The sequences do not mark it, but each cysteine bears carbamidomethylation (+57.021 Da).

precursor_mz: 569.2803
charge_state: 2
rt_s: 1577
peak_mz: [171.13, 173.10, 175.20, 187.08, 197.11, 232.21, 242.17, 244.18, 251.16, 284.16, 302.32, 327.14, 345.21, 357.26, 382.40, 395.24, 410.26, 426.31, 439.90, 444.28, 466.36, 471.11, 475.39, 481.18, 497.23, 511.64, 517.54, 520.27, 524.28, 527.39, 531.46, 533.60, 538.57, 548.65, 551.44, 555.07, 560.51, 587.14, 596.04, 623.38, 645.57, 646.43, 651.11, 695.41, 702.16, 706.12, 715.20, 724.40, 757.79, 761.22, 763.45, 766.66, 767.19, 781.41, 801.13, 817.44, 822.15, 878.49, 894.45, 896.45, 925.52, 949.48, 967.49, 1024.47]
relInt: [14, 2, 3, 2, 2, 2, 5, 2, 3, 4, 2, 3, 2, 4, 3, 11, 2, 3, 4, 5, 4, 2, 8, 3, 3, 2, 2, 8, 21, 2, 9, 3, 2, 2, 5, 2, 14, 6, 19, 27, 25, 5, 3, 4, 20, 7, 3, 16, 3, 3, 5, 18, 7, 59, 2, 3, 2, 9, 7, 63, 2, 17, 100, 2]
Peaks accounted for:
| m/z | ion |
|---|---|
| 175.20 | y_1 |
| 232.21 | y_2 |
| 395.24 | y_3 |
| 524.28 | y_4 |
| 623.38 | y_5 |
| 724.40 | y_6 |
| 781.41 | y_7 |
| 896.45 | y_8 |
| 967.49 | y_9 |
| 171.13 | b_2 |
| 242.17 | b_3 |
| 357.26 | b_4 |
| 763.45 | y_7-H2O |
| 949.48 | y_9-H2O |
| 497.23 | b_6-H2O |
| 878.49 | a_9 or y_8-H2O |
| 560.51 | p-H2O++ |
Sequences that fit:
1) GIADGTVEYGR (99%)
Modified residues: none
Molecular formula: C48H76N14O18
Matched intensity: 62%
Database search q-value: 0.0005
Neutral mass: 1136.546 Da

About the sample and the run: The sample: run type: fraction series; organism: Candidatus Nanohaloarchaeum antarcticus with Halorubrum lacusprofundi (enrichment co-culture); material: cells (whole cell protein extract); extract: SDS-PAGE gel slice, in-gel trypsin digest; fraction: gel slice 175-315 kDa. The digesting enzyme was trypsin. For these measurements the instrument was Orbitrap Fusion Lumos. MS2 resolution: low (0.5 m/z tolerance).